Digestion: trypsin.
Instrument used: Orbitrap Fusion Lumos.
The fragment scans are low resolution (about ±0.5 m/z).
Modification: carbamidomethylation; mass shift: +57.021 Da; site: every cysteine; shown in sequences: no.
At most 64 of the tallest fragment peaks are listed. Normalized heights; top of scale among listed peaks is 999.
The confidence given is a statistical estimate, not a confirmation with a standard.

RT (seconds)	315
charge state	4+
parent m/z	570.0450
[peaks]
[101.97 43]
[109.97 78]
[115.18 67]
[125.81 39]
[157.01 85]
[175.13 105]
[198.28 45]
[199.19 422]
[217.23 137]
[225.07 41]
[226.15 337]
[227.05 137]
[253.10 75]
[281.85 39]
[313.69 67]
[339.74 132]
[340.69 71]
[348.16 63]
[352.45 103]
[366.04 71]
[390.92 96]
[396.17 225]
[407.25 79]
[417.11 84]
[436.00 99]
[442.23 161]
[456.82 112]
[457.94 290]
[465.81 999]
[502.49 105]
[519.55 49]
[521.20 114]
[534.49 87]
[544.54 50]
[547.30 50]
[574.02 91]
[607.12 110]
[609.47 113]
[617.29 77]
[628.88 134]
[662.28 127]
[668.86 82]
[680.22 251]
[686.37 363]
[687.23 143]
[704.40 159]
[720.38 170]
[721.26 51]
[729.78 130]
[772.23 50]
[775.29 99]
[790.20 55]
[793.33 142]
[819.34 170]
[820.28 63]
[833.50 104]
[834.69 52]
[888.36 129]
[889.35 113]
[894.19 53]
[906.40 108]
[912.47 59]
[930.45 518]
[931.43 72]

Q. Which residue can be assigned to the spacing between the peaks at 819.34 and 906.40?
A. Gap of 87.06 observed, consistent with residue mass 87.03 for serine (S).

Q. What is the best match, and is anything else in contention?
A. LLNNHQVSPQSEPESNSLKR, very high

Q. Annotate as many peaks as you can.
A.
- 109.97: Imm-H
- 157.01: y1-H2O
- 175.13: y1
- 199.19: a2
- 457.94: y12+++
- 465.81: y8++
- 502.49: b9++
- 574.02: y10++
- 617.29: y5
- 628.88: y11-H2O++
- 686.37: y12++
- 704.40: y6
- 720.38: b6
- 721.26: b6 iso1
- 729.78: y13++
- 819.34: b7
- 820.28: b7 iso1
- 833.50: y7
- 834.69: y7 iso1
- 888.36: b16++ or b8-H2O
- 906.40: b8
- 930.45: y8

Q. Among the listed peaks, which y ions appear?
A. y1, y5, y6, y7, y8, y10, y12 and y13.

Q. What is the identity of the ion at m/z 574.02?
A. The ion y10++ accounts for m/z 574.02: the last 10 residues (SEPESNSLKR), charge 2+.

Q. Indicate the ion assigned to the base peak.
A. Ion y8++ is the peak at m/z 465.81: the last 8 residues (PESNSLKR), charge 2+.